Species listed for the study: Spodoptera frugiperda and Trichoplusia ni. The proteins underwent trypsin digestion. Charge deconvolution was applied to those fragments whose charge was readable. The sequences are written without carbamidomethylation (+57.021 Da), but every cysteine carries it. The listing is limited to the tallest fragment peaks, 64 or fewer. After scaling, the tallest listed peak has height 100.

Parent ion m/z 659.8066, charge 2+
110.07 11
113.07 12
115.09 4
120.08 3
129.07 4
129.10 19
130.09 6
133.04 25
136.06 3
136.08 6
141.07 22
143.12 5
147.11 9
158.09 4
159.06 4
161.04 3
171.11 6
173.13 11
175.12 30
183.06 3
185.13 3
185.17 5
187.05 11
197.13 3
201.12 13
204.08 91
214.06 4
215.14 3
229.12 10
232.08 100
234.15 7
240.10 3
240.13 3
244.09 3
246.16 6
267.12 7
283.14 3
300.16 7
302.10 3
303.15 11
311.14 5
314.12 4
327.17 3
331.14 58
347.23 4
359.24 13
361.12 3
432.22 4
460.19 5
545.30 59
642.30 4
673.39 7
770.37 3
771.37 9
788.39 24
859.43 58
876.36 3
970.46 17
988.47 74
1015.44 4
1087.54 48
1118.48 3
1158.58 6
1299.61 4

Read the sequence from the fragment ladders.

Precursor m/z = 659.8066, charge = 2+, neutral mass = 1317.599 Da.

With water plus a proton (19.018) as the starting point, the y ladder from the C-terminus reads:
y1 175.12: +156.10 = R
y2 246.16: +71.04 = A
y3 359.24: +113.08 = L/I
y? 545.30: +186.06 = a mass that would fit W, or A + D, or E + G
y? 788.39: +243.09 = a mass that would fit D + Q, or E + N, or G + W
y? 859.43: +71.04 = A
y? 988.47: +129.04 = E
y? 1087.54: +99.07 = V
y? 1158.58: +71.04 = A
MH+ minus the last y ion: 160.03 = C(+57.02)

Reading the b ions from the N-terminus, with a proton (1.007) as the start:
b2 232.08: +231.07 = a mass that would fit A + C(+57.02)
b3 331.14: +99.06 = V
b4 460.19: +129.05 = E

Partial sequence: CAVEA[243.09 Da][186.06 Da]LAR. Each L may be isoleucine.

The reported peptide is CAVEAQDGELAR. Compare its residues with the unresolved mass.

The gap of 243.09 is QD, calculated 243.086.
The gap of 186.06 is GE, calculated 186.064.
Calculated mass 1317.598 Da; observed 1317.599 Da.

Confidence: confident
Annotated peaks: 133.04 is a1; 143.12 is internal AV-CO; 158.09 is y1-NH3; 171.11 is internal AV; 175.12 is y1; 185.13 is internal LA; 201.12 is internal VE-CO; 204.08 is a2; 214.06 is b2-H2O; 229.12 is internal VE; 232.08 is b2; 244.09 is internal QD; 246.16 is y2; 300.16 is internal AVE; 302.10 is internal DGE; 303.15 is a3; 331.14 is b3; 359.24 is y3; 460.19 is b4; 545.30 is y5; 771.37 is y7-NH3; 788.39 is y7; 859.43 is y8; 970.46 is y9-H2O; 988.47 is y9; 1087.54 is y10; 1158.58 is y11